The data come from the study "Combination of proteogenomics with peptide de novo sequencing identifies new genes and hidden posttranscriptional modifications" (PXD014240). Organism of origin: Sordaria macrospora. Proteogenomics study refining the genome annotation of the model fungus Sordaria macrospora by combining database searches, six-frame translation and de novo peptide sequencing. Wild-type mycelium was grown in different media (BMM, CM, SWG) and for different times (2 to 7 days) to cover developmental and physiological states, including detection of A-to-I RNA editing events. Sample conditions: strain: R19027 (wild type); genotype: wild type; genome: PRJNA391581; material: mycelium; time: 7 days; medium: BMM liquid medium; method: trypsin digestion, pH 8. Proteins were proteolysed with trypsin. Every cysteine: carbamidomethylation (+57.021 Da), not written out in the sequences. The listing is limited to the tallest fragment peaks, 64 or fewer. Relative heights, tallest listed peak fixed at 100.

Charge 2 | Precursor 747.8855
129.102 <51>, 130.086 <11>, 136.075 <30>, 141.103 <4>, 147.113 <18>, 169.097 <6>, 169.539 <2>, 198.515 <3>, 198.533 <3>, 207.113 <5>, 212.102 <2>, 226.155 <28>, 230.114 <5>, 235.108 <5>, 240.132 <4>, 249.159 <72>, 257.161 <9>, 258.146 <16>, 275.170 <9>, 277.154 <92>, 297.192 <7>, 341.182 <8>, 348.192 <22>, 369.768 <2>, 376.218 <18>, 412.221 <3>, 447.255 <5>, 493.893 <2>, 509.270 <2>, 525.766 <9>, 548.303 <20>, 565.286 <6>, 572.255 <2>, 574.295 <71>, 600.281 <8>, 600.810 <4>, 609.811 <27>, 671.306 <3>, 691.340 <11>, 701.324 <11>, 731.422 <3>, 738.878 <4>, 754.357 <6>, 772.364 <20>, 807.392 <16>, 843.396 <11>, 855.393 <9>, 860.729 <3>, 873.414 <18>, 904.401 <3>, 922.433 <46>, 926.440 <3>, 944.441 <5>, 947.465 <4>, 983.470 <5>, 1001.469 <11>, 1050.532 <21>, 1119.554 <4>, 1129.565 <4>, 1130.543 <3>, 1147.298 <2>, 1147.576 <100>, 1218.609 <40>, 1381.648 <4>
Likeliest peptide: IYAPKDCVTATQK, probability 99%
PTMs: only the fixed ones
Molecular formula: C65H107N17O21S
Intensity explained: 87%
Taxon: Sordaria macrospora
Residues whose order the peaks leave open: C7-V8
Assignments: 129.102 = y_1-H2O, 130.086 = y_1-NH3, 136.075 = imm Y, 141.103 = int. AP-CO, 147.113 = y_1, 169.097 = int. AP, 207.113 = int. YA-CO, 212.102 = int. TQ-H2O, 226.155 = int. PK, 230.114 = int. TQ, 235.108 = int. YA, 249.159 = a_2, 257.161 = y_2-H2O, 258.146 = y_2-NH3, 275.170 = y_2, 277.154 = b_2, 297.192 = int. APK, 341.182 = int. PKD, 348.192 = b_3, 376.218 = y_3, 412.221 = int. APKD, 447.255 = y_4, 525.766 = y_9^2, 548.303 = y_5, 565.286 = y_10-H2O^2, 574.295 = y_10^2, 600.281 = int. PKDCV, 600.810 = y_11-H2O^2, 609.811 = y_11^2, 691.340 = y_12^2, 701.324 = int. PKDCVT, 738.878 = precursor-H2O^2, 807.392 = y_7, 922.433 = y_8, 947.465 = b_8, 1050.532 = y_9, 1119.554 = b_10, 1129.565 = y_10-H2O, 1130.543 = y_10-NH3, 1147.576 = y_10, 1218.609 = y_11